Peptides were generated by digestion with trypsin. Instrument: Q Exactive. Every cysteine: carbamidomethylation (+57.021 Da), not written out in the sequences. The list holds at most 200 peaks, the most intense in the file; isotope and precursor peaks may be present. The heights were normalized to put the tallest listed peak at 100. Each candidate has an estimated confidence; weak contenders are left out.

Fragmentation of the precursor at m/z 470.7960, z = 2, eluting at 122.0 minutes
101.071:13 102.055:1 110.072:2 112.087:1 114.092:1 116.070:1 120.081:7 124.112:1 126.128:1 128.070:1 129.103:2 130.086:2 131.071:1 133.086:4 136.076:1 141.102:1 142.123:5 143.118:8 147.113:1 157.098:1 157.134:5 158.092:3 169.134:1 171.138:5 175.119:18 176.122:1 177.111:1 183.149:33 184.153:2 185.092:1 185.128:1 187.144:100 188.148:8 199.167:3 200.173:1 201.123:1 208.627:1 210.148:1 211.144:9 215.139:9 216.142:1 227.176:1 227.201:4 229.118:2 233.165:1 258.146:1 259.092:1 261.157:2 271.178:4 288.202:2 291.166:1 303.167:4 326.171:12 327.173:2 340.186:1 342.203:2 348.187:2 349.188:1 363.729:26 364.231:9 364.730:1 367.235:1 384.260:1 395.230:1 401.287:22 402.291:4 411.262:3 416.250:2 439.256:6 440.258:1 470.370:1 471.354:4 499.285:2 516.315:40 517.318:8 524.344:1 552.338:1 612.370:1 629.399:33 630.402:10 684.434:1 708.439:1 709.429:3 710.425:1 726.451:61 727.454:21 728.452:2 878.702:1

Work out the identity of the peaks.
175.12,y(1)
288.20,y(2)
401.29,y(3)
516.32,y(4)
629.40,y(5)
726.45,y(6)
363.73,y(6)(2+)
215.14,b(2)
158.09,y(1)-17
271.18,y(2)-17
384.26,y(3)-17
499.29,y(4)-17
612.37,y(5)-17
708.44,y(6)-18
709.43,y(6)-17
411.26,y(7)-18(2+)
187.14,a(2)
183.15,internal LP-28
201.12,internal LD-28
211.14,internal LP
227.18,internal LL
229.12,internal LD
326.17,internal PLD
342.20,internal LDL
439.26,internal LPLD
552.34,internal PLDLL
112.09,Imm-R-17
176.12,y(1) iso1
184.15,internal LP-28 iso1
188.15,a(2) iso1
216.14,b(2) iso1
327.17,internal PLD iso1
364.23,y(6)(2+) iso1
364.73,y(6)(2+) iso2
402.29,y(3) iso1
440.26,internal LPLD iso1
517.32,y(4) iso1
630.40,y(5) iso1
727.45,y(6) iso1
728.45,y(6) iso2

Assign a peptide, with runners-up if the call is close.
TLPLDLLR (99%)

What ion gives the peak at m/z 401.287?
What appears at m/z 401.287 is y(3), namely the last 3 residues (LLR), charge 1+.